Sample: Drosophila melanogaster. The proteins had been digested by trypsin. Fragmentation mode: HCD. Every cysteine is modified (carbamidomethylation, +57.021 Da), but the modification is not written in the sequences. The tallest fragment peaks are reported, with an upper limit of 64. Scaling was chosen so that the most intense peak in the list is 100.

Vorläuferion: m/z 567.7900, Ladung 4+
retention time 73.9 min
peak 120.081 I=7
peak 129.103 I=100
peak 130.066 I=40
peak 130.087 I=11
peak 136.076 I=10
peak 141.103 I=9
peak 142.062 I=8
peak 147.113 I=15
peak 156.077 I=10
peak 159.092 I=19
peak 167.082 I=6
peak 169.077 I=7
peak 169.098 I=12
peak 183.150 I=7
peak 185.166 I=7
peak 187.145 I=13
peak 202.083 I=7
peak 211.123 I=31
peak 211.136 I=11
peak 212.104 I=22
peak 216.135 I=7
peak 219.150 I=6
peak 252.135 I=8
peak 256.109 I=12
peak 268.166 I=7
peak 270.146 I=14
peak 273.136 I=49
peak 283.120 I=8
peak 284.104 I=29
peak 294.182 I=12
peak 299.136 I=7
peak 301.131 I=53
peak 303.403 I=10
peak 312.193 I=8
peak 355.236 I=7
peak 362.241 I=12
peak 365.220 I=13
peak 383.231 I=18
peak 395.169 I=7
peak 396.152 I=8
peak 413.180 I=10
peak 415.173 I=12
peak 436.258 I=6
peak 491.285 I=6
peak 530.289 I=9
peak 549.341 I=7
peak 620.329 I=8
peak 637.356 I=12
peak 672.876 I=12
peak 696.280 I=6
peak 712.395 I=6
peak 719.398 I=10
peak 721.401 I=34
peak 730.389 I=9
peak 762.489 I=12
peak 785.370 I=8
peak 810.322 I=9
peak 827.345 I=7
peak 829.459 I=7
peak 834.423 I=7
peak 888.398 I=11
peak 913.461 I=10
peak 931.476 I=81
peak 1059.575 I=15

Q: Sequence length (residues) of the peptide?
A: Residue count: 20.

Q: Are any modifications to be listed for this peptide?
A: No modification to report.

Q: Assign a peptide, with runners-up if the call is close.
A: NWNPNSNPATIKPDVEESKK
Confidence: confident
Competing matches: none close

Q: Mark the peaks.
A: y1-H2O 129.103 | y1-NH3 130.087 | internal PA-CO 141.103 | y1 147.113 | Imm-W 159.092 | internal PA 169.098 | internal NS 202.083 | internal NP 212.104 | internal SK 216.135 | internal PAT-H2O 252.135 | internal PAT 270.146 | a2 273.136 | b2-H2O 283.120 | b2-NH3 284.104 | internal PNS 299.136 | b2 301.131 | y3 362.241 | internal PATI 383.231 | internal NPNS 413.180 | b3 415.173 | y4 491.285 | y9^2+ 530.289 | y5 620.329 | y11^2+ 637.356 | y12^2+ 672.876 | b6-NH3 696.280 | y13-H2O^2+ 712.395 | y6 719.398 | y13^2+ 721.401 | b7-NH3 810.322 | b7 827.345 | y7 834.423 | y8-H2O 913.461 | y8 931.476 | y9 1059.575

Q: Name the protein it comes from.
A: Thioredoxin-dependent peroxide reductase, mitochondrial (Prx3, Q9VEJ0), residues 209 to 228.

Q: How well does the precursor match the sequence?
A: Since the calculated m/z is 567.7868, the error works out to +5.6 ppm.

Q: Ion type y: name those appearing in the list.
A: y1, y3, y4, y5, y6, y7, y8, y9, y11, y12 and y13.